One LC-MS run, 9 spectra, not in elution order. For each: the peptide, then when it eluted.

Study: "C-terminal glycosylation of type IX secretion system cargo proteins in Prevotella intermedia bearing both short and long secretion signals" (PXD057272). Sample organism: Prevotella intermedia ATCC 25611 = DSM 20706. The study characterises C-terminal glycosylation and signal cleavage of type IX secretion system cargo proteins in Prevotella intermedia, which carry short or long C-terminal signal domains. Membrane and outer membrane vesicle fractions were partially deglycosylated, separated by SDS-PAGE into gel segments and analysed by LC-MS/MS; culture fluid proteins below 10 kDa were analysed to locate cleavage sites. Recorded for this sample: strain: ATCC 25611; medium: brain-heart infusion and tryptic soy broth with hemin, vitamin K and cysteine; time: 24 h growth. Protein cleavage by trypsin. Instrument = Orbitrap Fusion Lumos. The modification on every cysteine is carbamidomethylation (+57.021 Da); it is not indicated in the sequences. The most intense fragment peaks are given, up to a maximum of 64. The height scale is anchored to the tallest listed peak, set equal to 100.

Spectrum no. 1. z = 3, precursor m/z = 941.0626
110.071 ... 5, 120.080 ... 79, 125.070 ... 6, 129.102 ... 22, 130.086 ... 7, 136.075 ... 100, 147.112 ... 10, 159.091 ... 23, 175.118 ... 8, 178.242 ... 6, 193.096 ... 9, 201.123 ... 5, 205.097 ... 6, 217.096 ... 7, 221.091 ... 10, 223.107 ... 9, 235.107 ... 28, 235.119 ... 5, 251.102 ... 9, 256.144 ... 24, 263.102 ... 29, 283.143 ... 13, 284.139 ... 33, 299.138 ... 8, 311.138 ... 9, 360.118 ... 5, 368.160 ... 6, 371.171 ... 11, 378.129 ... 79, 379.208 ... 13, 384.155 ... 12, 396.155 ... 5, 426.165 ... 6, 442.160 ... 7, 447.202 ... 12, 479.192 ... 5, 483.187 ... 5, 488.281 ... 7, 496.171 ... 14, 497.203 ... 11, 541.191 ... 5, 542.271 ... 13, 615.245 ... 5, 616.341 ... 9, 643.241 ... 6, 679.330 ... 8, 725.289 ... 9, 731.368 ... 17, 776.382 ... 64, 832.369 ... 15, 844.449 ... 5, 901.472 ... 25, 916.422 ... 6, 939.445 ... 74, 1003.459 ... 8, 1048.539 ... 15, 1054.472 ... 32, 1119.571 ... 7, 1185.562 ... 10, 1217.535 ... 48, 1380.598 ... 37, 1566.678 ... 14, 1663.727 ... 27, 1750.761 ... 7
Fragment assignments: 136.075: imm Y | 120.080: imm F | 378.129: b3 | 939.445: y7 | 776.382: y6 | 1217.535: y9 | 1380.598: y10 | 284.139: int PW | 1054.472: y8 | 263.102: b2 | 235.107: a2 | 1663.727: y12 | 256.144: int PW-CO | 159.091: imm W | 832.369: y12²⁺ | 1566.678: y11 | 542.271: y4 | 379.208: y3 | 283.143: int FY-CO | 384.155: int YGY | 447.202: int PWY | 371.171: int SPW | 221.091: int YG | 251.102: int YS | 193.096: int YG-CO | 311.138: int FY | 725.289: int PWYYD | 223.107: int YS-CO | 175.118: y1 | 679.330: y5 | 1750.761: y13 | 442.160: int YYD | 426.165: int DFY | 368.160: int FYG | 205.097: int GF | 110.071: imm H | 483.187: int DFYG | 541.191: int DDFY | 235.119: int PH | 360.118: b3-H2O
Rank 1: FDDFYGYYSPWYYDYPHYGFR (very high, 99%)
Elution time: 52.2 minutes

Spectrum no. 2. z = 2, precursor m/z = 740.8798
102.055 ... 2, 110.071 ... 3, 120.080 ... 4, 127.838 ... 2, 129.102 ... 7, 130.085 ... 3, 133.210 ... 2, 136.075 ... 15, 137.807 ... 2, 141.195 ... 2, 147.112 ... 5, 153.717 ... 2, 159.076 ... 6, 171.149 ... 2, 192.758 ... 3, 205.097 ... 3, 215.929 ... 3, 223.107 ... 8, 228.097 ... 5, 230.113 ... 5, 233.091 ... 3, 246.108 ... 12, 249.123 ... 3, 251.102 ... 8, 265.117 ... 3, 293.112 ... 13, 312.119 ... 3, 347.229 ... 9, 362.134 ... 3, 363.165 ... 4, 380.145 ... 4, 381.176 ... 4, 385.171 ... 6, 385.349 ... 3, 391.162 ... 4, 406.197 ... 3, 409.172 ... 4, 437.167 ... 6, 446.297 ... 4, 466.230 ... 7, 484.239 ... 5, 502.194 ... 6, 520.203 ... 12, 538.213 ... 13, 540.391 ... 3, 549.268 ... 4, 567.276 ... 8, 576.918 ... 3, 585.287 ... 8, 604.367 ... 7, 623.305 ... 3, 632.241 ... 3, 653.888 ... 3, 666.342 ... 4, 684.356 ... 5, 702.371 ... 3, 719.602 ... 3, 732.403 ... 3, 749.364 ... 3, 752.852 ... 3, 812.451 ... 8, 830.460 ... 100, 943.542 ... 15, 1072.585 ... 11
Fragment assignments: 830.460: y8 | 136.075: imm Y | 943.542: y9 | 293.112: int YE | 538.213: b5 | 246.108: b3 | 520.203: b5-H2O | 1072.585: y10 | 347.229: y3 | 251.102: int SY | 812.451: y8-H2O | 223.107: int SY-CO | 585.287: int PEGTVT | 129.102: y1-H2O | 604.367: y6 | 385.171: int PEGT | 159.076: b2 | 437.167: int GSYE | 228.097: b3-H2O | 147.112: y1 | 484.239: int PEGTV | 380.145: int SYE | 446.297: y4 | 381.176: a4 | 409.172: b4 | 391.162: b4-H2O | 265.117: int YE-CO | 406.197: int YEI | 233.091: int SY-H2O | 362.134: int SYE-H2O | 130.085: y1-NH3 | 102.055: imm E
Rank 1: TGSYEIPEGTVTVK (very high, 99%)
Elution time: 34.3 minutes

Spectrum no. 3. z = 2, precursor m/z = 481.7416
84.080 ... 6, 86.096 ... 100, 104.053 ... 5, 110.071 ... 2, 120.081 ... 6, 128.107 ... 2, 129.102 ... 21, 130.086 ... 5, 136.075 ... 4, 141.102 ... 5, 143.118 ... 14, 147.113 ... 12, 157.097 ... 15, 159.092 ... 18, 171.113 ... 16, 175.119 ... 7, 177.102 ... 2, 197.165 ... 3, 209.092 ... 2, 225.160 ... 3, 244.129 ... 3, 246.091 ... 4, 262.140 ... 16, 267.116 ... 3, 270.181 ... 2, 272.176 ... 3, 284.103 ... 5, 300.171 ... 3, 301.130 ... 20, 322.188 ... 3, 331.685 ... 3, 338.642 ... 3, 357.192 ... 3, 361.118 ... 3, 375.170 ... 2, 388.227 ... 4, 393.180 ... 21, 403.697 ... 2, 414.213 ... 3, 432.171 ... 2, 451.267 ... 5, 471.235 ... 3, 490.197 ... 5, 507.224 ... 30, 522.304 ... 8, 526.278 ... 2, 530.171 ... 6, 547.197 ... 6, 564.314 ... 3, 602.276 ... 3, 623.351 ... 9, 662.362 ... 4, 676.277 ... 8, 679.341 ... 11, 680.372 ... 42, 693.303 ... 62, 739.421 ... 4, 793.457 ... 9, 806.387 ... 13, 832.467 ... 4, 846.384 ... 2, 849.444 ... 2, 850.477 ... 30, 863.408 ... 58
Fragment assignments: 86.096: imm L/I | 693.303: y5 | 863.408: y7 | 507.224: y4 | 129.102: a2 | 393.180: y3 | 301.130: int WN | 159.092: imm W | 262.140: y2 | 157.097: b2 | 806.387: y6 | 147.113: y1 | 676.277: y5-NH3 | 547.197: int WNMD | 84.080: imm K-NH3 | 130.086: y1-NH3 | 104.053: imm M | 490.197: y4-NH3 | 246.091: int NM | 361.118: int NMD | 338.642: y5-NH3²⁺ | 300.171: int IW | 414.213: int IWN | 357.192: int GIW | 272.176: int IW-CO | 471.235: int GIWN | 244.129: y2-H2O | 432.171: int WNM | 270.181: b3 | 403.697: y6²⁺ | 846.384: y7-NH3 | 375.170: y3-H2O
Rank 1: VGIWNMDK (very high, 99%)
Looks chimeric with: LGLGTAYIR, 2+, precursor 482.28. Ions: 171.113: b2 | 175.119: y1 | 451.267: y3 | 522.304: y4 | 623.351: y5 | 680.372: y6 | 793.457: y7 | 850.477: y8
Elution time: 35.6 minutes

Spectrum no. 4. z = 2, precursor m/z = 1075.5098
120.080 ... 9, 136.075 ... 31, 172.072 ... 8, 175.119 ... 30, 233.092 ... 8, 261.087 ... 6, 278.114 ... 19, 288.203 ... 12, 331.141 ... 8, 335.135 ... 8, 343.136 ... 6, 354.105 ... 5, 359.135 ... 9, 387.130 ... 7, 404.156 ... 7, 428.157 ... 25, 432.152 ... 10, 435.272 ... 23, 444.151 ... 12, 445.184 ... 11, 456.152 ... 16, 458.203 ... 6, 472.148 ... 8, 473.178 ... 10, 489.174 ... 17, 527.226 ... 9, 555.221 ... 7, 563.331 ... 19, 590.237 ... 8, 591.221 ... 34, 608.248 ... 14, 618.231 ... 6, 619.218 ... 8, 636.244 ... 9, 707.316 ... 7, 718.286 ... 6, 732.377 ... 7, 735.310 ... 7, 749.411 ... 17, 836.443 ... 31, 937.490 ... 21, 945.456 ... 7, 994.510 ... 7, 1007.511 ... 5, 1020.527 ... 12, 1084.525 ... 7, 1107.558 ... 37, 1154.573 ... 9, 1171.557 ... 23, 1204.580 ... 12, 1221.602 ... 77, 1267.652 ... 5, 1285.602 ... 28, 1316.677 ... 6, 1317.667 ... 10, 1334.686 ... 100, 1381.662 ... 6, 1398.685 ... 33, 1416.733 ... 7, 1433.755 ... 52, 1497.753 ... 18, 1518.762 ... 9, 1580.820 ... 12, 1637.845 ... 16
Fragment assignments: 1334.686: y11-CH4SO | 1221.602: y10-CH4SO | 1433.755: y12-CH4SO | 1107.558: y9-CH4SO | 1398.685: y11 | 836.443: y6 | 136.075: imm Y | 175.119: y1 | 1285.602: y10 | 435.272: y3 | 1171.557: y9 | 937.490: y7 | 563.331: y4 | 278.114: b2 | 1497.753: y12 | 749.411: y5 | 489.174: b5-NH3 | 1637.845: y14-CH4SO | 1020.527: y8-CH4SO | 288.203: y2 | 1580.820: y13-CH4SO | 432.152: b4-NH3 | 636.244: b6-NH3 | 120.080: imm F | 335.135: b3 | 735.310: b7-NH3 | 732.377: y5-NH3 | 1084.525: y8 | 261.087: b2-NH3 | 1381.662: y11-NH3 | 343.136: int NGNG
Rank 1: YNGNGFVLNSM(ox)TSWQFLR (very high, 99%)
Elution time: 49.6 minutes

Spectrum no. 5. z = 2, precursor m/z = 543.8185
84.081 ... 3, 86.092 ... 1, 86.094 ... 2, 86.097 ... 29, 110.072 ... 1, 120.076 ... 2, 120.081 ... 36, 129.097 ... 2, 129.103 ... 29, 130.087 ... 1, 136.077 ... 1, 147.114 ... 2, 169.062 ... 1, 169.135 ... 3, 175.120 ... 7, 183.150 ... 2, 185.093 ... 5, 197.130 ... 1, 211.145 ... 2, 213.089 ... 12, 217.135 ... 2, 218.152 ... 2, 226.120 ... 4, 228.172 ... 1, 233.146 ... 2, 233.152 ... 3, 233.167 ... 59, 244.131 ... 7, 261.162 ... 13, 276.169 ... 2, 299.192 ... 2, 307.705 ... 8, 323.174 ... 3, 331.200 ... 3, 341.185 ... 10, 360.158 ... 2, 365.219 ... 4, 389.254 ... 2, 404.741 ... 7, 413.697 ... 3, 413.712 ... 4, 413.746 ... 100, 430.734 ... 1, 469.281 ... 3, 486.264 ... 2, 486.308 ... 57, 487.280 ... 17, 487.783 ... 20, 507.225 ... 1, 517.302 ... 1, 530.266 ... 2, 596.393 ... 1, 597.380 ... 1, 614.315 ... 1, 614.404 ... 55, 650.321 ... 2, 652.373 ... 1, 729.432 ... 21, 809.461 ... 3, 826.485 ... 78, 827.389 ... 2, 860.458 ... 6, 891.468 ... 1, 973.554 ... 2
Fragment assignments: 413.746: y7²⁺ | 826.485: y7 | 233.167: a2 | 486.308: y4 | 614.404: y5 | 120.081: imm F | 86.097: imm L/I | 729.432: y6 | 487.783: y8²⁺+i | 487.280: y8²⁺ | 261.162: b2 | 213.089: int PD | 341.185: b6-NH3²⁺ | 307.705: y5²⁺ | 404.741: y7-H2O²⁺ | 175.120: y1 | 244.131: int DK | 185.093: int PD-CO | 365.219: y6²⁺ | 809.461: y7-NH3 | 469.281: y4-NH3 | 84.081: imm K-NH3 | 183.150: int PI-CO | 389.254: y3 | 276.169: y2 | 211.145: int PI | 973.554: y8 | 299.192: y5-NH3²⁺ | 360.158: int FPD | 596.393: y5-H2O | 652.373: int PDKPIT | 597.380: y5-NH3
Rank 1: IFPDKPITR (very high, 99%)
Elution time: 26.3 minutes

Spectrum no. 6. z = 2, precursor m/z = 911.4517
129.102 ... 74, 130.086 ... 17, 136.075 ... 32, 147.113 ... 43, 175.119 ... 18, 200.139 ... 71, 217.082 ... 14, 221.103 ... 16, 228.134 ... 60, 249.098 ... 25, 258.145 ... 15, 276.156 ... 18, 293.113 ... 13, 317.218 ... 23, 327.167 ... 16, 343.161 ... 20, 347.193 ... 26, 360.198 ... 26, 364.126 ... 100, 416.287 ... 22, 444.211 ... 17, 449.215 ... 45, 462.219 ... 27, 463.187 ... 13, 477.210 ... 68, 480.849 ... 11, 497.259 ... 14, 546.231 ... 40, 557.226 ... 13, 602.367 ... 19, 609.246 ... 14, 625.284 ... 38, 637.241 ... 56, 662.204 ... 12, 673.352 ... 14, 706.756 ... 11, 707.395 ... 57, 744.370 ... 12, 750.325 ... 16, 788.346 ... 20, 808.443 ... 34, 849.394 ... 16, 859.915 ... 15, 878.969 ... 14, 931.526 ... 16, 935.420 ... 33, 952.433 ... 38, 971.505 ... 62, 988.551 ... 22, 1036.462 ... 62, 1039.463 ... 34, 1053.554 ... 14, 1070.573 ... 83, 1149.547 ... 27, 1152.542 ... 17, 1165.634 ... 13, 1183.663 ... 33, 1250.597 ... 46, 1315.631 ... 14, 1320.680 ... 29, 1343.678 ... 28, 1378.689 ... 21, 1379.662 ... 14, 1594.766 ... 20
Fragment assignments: 129.102: y1-H2O | 200.139: a2 | 1036.462: y8 | 228.134: b2 | 1250.597: y10 | 147.113: y1 | 625.284: y5 | 935.420: y7 | 136.075: imm Y | 462.219: y4 | 1149.547: y9 | 347.193: y3 | 1378.689: y11 | 1594.766: y13 | 343.161: b3 | 788.346: y6 | 276.156: y2 | 444.211: b4 | 130.086: y1-NH3 | 258.145: y2-H2O | 673.352: b6
Rank 1: NLDTKTITFYYDAEK (very high, 99%)
Elution time: 38.4 minutes

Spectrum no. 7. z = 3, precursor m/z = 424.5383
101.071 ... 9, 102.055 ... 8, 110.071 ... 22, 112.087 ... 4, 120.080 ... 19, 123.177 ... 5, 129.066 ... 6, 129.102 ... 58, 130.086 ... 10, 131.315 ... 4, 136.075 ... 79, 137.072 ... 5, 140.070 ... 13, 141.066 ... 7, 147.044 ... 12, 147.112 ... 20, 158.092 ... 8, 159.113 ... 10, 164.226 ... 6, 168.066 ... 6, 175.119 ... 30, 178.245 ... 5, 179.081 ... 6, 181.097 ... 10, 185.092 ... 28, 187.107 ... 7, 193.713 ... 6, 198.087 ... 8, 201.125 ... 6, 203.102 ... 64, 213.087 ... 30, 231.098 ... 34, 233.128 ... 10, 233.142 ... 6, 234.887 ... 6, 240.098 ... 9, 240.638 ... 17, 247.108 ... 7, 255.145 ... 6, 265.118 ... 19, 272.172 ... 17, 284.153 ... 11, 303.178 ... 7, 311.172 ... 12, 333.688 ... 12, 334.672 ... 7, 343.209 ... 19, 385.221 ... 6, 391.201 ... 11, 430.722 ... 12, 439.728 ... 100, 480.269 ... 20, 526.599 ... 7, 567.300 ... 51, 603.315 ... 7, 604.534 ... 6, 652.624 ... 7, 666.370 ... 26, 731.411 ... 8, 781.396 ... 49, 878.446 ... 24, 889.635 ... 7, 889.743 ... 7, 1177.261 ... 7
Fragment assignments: 439.728: y8²⁺ | 136.075: imm Y | 203.102: a2 | 567.300: y5 | 781.396: y7 | 231.098: b2 | 175.119: y1 | 213.087: b2-H2O | 666.370: y6 | 878.446: y8 | 110.071: imm H | 480.269: y4 | 343.209: y3 | 272.172: y2 | 240.638: y4²⁺ | 333.688: y6²⁺ | 430.722: y8-H2O²⁺ | 391.201: y7²⁺ | 284.153: y5²⁺ | 159.113: int VS-CO | 158.092: y1-NH3 | 102.055: imm E | 187.107: int VS | 255.145: y2-NH3 | 112.087: imm R-NH3
Rank 1: TEYPDVSHAPR (very high, 99%)
Elution time: 24.0 minutes

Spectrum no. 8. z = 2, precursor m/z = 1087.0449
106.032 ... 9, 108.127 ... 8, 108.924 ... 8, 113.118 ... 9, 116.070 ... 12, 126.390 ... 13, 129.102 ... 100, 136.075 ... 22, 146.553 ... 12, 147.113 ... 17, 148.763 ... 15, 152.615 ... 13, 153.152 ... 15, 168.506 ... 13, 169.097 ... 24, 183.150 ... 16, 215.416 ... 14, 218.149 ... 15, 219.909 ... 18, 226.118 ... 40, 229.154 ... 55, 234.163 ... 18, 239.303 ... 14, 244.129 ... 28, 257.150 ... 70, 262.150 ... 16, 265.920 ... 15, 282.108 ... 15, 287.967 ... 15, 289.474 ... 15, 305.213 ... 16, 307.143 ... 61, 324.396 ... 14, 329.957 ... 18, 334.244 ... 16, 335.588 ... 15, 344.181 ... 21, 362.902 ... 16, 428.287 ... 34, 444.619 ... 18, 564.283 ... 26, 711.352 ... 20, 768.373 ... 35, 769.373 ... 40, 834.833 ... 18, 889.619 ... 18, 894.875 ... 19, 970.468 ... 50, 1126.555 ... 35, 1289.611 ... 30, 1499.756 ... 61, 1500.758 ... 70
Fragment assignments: 129.102: y1-H2O | 1500.758: y14+i | 1499.756: y14 | 307.143: y2 | 970.468: y9 | 768.373: y7 | 1126.555: y11 | 1289.611: y12 | 564.283: y5 | 136.075: imm Y | 344.181: b3 | 711.352: y6 | 147.113: y1
Rank 1: IETSDKPIYGVTTGFGSLCK (very high, 99%)
Elution time: 38.9 minutes

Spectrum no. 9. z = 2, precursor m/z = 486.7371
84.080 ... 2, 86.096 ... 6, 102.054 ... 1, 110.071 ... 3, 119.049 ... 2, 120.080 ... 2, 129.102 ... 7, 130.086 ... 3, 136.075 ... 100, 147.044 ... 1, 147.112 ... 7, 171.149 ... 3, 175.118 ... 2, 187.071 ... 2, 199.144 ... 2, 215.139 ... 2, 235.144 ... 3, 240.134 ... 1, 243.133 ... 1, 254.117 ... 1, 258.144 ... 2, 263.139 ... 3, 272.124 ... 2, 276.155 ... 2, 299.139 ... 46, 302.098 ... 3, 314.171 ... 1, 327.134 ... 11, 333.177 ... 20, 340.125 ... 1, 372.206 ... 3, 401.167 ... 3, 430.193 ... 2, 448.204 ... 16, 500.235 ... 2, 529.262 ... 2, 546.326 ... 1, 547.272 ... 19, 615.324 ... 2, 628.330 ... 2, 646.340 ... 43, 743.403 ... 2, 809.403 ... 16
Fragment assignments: 136.075: imm Y | 299.139: a2 | 646.340: y6 | 333.177: y3 | 547.272: y5 | 809.403: y7 | 448.204: y4 | 327.134: b2 | 147.112: y1 | 129.102: y1-H2O | 401.167: int VDGE | 235.144: int YV-CO | 130.086: y1-NH3 | 302.098: int DGE | 171.149: int VV-CO | 263.139: int YV | 258.144: y2-H2O | 199.144: int VV | 84.080: imm K-NH3 | 187.071: int GE | 529.262: y5-H2O | 276.155: y2 | 628.330: y6-H2O | 272.124: int VDG | 430.193: y4-H2O | 314.171: int VVD | 102.054: imm E
Rank 1: YYVVDGEK (very high, 99%)
Elution time: 25.9 minutes